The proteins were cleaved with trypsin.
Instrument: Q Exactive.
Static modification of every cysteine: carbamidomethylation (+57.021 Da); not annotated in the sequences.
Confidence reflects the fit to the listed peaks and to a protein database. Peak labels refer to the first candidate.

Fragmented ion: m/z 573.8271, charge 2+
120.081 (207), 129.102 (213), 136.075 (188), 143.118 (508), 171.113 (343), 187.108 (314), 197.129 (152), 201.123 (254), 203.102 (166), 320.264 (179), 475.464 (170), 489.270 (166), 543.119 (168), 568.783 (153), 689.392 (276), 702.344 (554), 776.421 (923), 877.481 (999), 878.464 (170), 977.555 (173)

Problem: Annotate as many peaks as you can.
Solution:
489.270,y4
689.392,y6 +SI
776.421,y7 +S
877.481,y8 +T
171.113,b2 +GL
143.118,a2
201.123,int. VT

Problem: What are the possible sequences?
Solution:
1) GLVTSSIVQSR | confident

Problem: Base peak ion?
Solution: The peak at m/z 877.481 is the ion y8, which here means the last 8 residues (TSSIVQSR), charge 1+.